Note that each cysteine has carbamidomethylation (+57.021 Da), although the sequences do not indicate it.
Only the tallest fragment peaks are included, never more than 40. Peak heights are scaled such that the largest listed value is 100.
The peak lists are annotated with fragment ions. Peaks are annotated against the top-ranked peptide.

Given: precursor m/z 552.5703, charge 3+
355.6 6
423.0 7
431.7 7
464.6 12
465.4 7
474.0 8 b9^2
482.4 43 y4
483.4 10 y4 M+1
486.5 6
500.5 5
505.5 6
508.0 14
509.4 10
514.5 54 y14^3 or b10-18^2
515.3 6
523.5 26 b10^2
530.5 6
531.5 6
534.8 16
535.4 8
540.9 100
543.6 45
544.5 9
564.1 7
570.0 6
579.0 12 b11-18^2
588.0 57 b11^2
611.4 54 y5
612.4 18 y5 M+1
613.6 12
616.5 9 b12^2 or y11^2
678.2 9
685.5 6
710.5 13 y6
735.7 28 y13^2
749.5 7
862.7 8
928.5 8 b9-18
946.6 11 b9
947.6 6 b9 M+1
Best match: N[Deamidated]ATHAM[Oxidation]DSTVEGSYR
Posterior probability: 0.50

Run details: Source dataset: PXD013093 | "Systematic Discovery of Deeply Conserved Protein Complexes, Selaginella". Source organism: Selaginella moellendorffii. Conditions of this sample: run type: fraction series; material: green tissue; extract: native protein extract, size exclusion chromatography; fraction: SEC fraction 30. Digest: trypsin. Instrument of acquisition: Orbitrap Fusion Lumos. Fragment m/z values are accurate only to about 0.5.